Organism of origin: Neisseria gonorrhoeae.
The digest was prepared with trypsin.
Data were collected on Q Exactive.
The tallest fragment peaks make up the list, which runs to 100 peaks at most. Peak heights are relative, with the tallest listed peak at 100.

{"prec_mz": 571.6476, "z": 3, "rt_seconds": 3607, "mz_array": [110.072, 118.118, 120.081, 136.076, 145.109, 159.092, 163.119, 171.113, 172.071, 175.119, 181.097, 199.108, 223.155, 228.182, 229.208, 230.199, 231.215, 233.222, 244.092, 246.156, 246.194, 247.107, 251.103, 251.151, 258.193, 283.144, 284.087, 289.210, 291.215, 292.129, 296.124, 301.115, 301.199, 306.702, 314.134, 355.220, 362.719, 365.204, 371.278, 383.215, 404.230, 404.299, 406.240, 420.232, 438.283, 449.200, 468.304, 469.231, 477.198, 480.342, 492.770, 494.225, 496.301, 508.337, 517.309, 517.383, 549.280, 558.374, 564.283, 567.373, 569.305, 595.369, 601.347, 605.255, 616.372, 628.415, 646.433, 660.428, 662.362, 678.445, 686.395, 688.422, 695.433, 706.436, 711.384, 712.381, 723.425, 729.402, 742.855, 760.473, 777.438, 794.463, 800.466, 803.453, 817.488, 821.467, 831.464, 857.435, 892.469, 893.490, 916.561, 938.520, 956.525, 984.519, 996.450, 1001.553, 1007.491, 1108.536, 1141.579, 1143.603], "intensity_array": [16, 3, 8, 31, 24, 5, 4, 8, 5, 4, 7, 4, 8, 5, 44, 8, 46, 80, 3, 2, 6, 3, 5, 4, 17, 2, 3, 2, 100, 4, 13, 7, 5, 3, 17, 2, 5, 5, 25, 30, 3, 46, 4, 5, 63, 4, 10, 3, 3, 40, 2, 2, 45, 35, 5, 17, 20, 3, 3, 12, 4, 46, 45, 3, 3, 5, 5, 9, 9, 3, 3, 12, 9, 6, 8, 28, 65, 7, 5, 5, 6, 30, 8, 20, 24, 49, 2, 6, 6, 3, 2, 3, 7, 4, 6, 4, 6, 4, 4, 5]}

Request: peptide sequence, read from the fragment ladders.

The precursor ion at m/z 571.6476 carries charge 3+, so its neutral mass is 1711.921 Da.

y-ion ladder, read starting at the C-terminus, from H2O plus a proton (19.018):
y1 291.215: +272.197 = K(+144.10)
y2 438.283: +147.068 = F
y3 601.347: +163.064 = Y
y4 729.402: +128.055 = Q
y5 892.469: +163.067 = Y
y6 1007.491: +115.022 = D
y7 1108.536: +101.045 = T
Delta mass, final y ion to intact peptide (MH+): 604.39 = an open gap

From the N-terminus, the b series, with one proton (1.007) as its origin:
b1 258.193: +257.186 = L/I with the terminal +144.10
b2 371.278: +113.085 = L/I
b3 508.337: +137.059 = H
b5 706.436: +198.099 = possibly P + T
b6 821.467: +115.031 = D
b7 984.519: +163.052 = Y

From b 508.337, y 1108.536 and the neutral mass: 97.06 = P

The peptide assignment is [iTRAQ4plex]-ILHPTDYQYFK[iTRAQ4plex], for which the calculated mass is 1711.918 Da. The steps do not tell L from I, so the letters chosen there are not shown by the ladders.

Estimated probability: 99%
Fragment annotation: 291.215 (y1) | 438.283 (y2) | 821.467 (b6) | 601.347 (y3) | 480.342 (a3) | 508.337 (b3) | 136.076 (imm. Y) | 712.381 (y4-NH3) | 371.278 (b2) | 145.109 (intact tag) | 803.453 (b6-H2O) | 258.193 (b1) | 314.134 (int PTD) | 110.072 (imm. H) | 296.124 (int PTD-H2O) | 688.422 (b5-H2O) | 230.199 (a1) | 120.081 (imm. F) | 729.402 (y4) | 956.525 (a7) | 1007.491 (y6) | 706.436 (b5) | 892.469 (y5) | 365.204 (y4++) | 1108.536 (y7) | 984.519 (b7) | 605.255 (int PTDYQ) | 477.198 (int PTDY) | 678.445 (a5) | 492.770 (b7++)
Looks chimeric with: [iTRAQ4plex]-THLVQAVGNELLK[iTRAQ4plex] [z=3] - 383.215 (b2) | 404.299 (y2) | 496.301 (b3) | 517.383 (y3) | 595.369 (b4) | 723.425 (b5) | 760.473 (y5) | 794.463 (b6) | 817.488 (y6) | 916.561 (y7)